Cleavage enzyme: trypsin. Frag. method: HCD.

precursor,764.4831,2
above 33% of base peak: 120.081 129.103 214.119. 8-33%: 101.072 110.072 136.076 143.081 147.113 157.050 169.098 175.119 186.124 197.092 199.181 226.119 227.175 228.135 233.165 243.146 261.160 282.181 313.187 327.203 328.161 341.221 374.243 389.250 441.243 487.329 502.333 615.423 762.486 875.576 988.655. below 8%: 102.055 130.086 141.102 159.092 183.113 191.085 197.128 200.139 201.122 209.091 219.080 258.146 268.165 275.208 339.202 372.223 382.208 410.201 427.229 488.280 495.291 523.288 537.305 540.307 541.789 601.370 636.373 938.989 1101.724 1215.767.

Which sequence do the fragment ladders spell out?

The precursor is at m/z 764.4831, its charge is 2+, and its neutral mass is 1526.952 Da.

y ladder (C-terminus first), start = water + proton (19.018):
y1 147.113: +128.095 = K
y2 275.208: +128.095 = K
y3 389.250: +114.042 = N
y4 502.333: +113.083 = L/I
y5 615.423: +113.090 = L/I
y6 762.486: +147.063 = F
y7 875.576: +113.090 = L/I
y8 988.655: +113.079 = L/I
The whole peptide (MH+) lies 539.30 above the last y ion, matching a gap, not read here

The b series is read from the N-terminus and starts from a proton (1.007):
b2 214.119: +213.112 = maybe G + R, or N + V; order not shown
b3 313.187: +99.068 = V
b4 427.229: +114.042 = N
b5 540.307: +113.078 = L/I

Reading, N- to C-terminus: <gap 213.112>VNLLLFLLNKK (unresolved stretches are given as masses). I and L are not distinguished.

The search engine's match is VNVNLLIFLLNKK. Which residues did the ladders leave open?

VN weighs 213.111, for the gap of 213.112.
Total: 1526.955 Da calculated, 1526.952 Da from the precursor.

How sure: almost certain
What each peak is: 147.113 = y1, 275.208 = y2, 389.250 = y3, 502.333 = y4, 615.423 = y5, 762.486 = y6, 875.576 = y7, 988.655 = y8, 214.119 = b2, 313.187 = b3, 427.229 = b4, 540.307 = b5, 129.103 = y1-H2O, 130.086 = y1-NH3, 372.223 = y3-NH3, 197.092 = b2-NH3, 410.201 = b4-NH3, 523.288 = b5-NH3, 636.373 = b6-NH3, 186.124 = a2, 199.181 = int(LL-CO), 200.139 = int(NL-CO), 227.175 = int(LL), 228.135 = int(NL), 233.165 = int(IF-CO), 243.146 = int(NK), 261.160 = int(IF), 327.203 = int(VNL), 328.161 = int(NVN), 374.243 = int(LIF), 441.243 = int(NVNL), 487.329 = int(LLIF), 120.081 = imm(F)